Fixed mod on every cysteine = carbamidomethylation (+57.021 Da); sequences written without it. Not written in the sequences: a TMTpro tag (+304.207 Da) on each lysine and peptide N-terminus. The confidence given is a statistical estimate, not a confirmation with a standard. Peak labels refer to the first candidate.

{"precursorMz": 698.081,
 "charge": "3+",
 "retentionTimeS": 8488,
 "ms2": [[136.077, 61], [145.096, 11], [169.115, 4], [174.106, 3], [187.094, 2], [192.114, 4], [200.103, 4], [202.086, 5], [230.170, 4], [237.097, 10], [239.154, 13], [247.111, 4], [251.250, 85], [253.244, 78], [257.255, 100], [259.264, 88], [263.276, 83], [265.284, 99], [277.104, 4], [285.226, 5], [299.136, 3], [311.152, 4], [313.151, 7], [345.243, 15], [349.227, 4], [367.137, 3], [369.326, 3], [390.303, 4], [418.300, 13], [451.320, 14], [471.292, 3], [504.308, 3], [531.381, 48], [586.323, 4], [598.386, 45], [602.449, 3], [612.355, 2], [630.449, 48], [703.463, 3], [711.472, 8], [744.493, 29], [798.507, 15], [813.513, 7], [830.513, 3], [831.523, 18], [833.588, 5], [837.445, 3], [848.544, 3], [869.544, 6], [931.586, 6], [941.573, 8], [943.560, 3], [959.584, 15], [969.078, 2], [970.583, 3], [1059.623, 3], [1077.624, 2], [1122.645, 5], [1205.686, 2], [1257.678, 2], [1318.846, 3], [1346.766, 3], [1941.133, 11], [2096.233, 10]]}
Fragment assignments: 451.320 -> y1 | 598.386 -> y2 | 711.472 -> y3 | 798.507 -> y4 | 869.544 -> y5 | 970.583 -> y6 | 418.300 -> b1 | 531.381 -> b2 | 630.449 -> b3 | 744.493 -> b4 | 831.523 -> b5 | 959.584 -> b6 | 1122.645 -> b7 | 813.513 -> b5-18 | 941.573 -> b6-18 | 1205.686 -> b8-18 | 390.303 -> a1 | 602.449 -> a3 | 931.586 -> a6 | 136.077 -> immonium Y
Putative peptide: ILVNSQYTASIFK - high
Elemental formula: C85[13C]14H160N18[15N]4O26
Bonds covered: 12 of 12
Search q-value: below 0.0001
Observed mass: 2091.221 Da
Residues the ladder does not order: none

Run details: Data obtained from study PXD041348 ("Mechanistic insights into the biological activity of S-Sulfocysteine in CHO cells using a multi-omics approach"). Species: Cricetulus griseus. The sample: run type: fraction series; strain: CHO-K1 GS; material: cells; extract: tryptic peptides, high pH reversed-phase fraction; fraction: fraction 4. Enzymatic digestion was performed using trypsin. Mass spectrometer used: timsTOF Pro.